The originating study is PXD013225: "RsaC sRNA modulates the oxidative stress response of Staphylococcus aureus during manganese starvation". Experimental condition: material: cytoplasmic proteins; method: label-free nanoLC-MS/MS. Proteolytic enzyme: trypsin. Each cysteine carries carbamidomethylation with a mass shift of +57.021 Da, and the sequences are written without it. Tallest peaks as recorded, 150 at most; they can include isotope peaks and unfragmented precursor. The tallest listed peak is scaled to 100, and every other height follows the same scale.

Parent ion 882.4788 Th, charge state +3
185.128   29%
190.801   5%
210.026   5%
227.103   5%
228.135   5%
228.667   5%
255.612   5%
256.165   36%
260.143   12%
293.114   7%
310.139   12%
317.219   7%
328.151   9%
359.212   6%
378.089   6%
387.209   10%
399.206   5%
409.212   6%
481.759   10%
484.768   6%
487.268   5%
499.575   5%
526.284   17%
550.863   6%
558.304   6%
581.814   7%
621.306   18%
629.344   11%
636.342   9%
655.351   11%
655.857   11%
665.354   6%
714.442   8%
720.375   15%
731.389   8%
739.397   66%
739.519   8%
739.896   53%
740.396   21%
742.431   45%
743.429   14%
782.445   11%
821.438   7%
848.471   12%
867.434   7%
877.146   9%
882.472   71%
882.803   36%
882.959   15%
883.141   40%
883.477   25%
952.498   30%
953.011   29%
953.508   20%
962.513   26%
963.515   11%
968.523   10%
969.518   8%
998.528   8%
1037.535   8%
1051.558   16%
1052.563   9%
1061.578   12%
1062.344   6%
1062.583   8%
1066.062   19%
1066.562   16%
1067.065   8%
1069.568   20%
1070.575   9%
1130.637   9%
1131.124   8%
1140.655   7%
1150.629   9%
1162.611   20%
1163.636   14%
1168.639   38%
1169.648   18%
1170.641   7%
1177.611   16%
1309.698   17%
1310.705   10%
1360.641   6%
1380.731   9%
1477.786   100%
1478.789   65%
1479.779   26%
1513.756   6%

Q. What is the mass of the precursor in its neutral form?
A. Evaluating 3 × (m/z − 1.00728) gives 2644.415 Da.

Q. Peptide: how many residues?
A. Residue count: 26.

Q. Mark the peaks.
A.
317.219,y3 +GLK
621.306,y6 +CGS
720.375,y7 +V
848.471,y8 +K
962.513,y9 +N
481.759,y9 2+
1061.578,y10 +V
1162.611,y11 +T
581.814,y11 2+
1309.698,y12 +F
655.351,y12 2+
1380.731,y13 +A
1477.786,y14 +P
739.397,y14 2+
952.498,y18 2+
1066.062,y21 2+ +GGL
185.128,b2 +IA
256.165,b3 +A
387.209,b4 +M
629.344,b7 +KGG
742.431,b8 +L
968.523,b10 +PE
484.768,b10 2+
1069.568,b11 +T
1168.639,b12 +V
1051.558,b11-H2O
526.284,b11-H2O 2+
1150.629,b12-H2O
359.212,a4
882.472,p 3+
227.103,PE internal
228.135,GGL internal
260.143,MK internal
310.139,PET-H2O internal
328.151,PET internal
655.857,y12 2+ iso1
739.896,y14 2+ iso1
740.396,y14 2+ iso2
743.429,b8 iso1
882.803,p 3+ iso1
883.141,p 3+ iso2
883.477,p 3+ iso3
963.515,y9 iso1
969.518,b10 iso1
1052.563,b11-H2O iso1
1062.583,y10 iso1
1066.562,y21 2+ iso1
1067.065,y21 2+ iso2
1070.575,b11 iso1
1169.648,b12 iso1
1170.641,b12 iso2
1310.705,y12 iso1
1478.789,y14 iso1

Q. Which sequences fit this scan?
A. {"IAAMKGGLPETVPAFTVNKVCGSGLK": "secure"}

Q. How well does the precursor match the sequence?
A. The mass error is +2.5 ppm, as the calculated m/z is 882.4766.

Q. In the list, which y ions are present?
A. y3, y6, y7, y8, y9, y10, y11, y12, y13, y14, y18 and y21.

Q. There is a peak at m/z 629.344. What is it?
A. For m/z 629.344, the assignment is b7: the first 7 residues (IAAMKGG), charge 1+.